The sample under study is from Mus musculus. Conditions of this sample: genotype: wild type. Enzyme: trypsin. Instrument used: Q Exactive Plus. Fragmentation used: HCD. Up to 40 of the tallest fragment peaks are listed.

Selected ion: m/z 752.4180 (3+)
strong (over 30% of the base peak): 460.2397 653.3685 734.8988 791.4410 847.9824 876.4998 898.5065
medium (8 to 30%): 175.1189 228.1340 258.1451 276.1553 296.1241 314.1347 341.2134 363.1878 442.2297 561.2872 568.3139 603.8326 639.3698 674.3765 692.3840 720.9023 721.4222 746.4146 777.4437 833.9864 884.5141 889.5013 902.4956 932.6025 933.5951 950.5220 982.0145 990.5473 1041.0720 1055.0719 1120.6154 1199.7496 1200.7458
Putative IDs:
1) (+57.02)-RREPLPSLEAVYLITPSEK | outside chance, 30%
2) RRE(+57.02)PLPSLEAVYLITPSEK | outside chance, 15%
3) something else | uncertain, 55%
Measured neutral mass: 2254.232 Da
Assigned peaks, taking the likeliest candidate: 276.1553 y2; 363.1878 y3; 460.2397 y4; 561.2872 y5; 674.3765 y6; 950.5220 y8; 1120.6154 y10; 568.3139 b9^2+; 603.8326 b10^2+; 653.3685 b11^2+; 734.8988 b12^2+; 791.4410 b13^2+; 847.9824 b14^2+; 898.5065 b15^2+; 990.5473 b17^2+; 1055.0719 b18^2+; 258.1451 y2-H2O; 442.2297 y4-H2O; 692.3840 b5-NH3; 889.5013 b15-H2O^2+; 746.4146 prec-H2O^3+; 296.1241 int. PSE-H2O; 314.1347 int. PSE